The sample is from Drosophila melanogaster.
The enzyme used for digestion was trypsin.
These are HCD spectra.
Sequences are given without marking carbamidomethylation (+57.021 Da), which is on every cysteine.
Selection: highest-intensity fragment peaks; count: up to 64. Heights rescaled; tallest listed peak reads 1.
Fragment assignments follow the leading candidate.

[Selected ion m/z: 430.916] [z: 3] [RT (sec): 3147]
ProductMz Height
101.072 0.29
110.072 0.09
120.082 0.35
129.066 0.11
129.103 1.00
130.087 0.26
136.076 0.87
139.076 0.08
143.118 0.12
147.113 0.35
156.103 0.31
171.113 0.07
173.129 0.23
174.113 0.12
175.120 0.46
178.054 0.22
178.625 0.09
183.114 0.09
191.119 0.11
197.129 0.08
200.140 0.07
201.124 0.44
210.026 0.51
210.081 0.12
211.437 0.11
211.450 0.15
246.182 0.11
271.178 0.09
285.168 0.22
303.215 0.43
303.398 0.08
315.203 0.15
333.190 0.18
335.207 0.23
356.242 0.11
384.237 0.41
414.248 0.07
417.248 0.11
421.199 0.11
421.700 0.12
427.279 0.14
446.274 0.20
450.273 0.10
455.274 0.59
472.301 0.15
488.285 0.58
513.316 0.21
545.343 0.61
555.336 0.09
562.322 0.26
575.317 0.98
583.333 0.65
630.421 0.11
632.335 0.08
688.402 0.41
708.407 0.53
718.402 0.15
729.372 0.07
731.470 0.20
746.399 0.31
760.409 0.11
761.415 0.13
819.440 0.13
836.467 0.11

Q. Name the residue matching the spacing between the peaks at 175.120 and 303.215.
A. Here the gap is 128.095, a match for lysine (K) with its residue mass of 128.095.

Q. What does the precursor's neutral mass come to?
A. The calculation (m/z − 1.00728) × 3 returns 1289.726 Da.

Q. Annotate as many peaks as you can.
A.
175.120 y(1) +R
303.215 y(2) +K
545.343 y(4) +IE
708.407 y(5) +Y
836.467 y(6) +Q
285.168 b(2) +RQ
384.237 b(3) +V
455.274 b(4) +A
583.333 b(5) +Q
746.399 b(6) +Y
414.248 y(3)-H2O
819.440 y(6)-NH3
729.372 b(6)-NH3
356.242 a(3)
427.279 a(4)
555.336 a(5)
718.402 a(6)
101.072 imm Q
136.076 imm Y

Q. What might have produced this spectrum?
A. RQVAQYIEKR
Assignment confidence: 99%

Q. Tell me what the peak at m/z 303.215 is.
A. The peak at m/z 303.215 is y(2): the last 2 residues (KR), charge 1+.

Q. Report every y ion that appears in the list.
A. y1, y2, y4, y5 and y6.

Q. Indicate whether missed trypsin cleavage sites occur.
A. missed=2; after R1 and K9.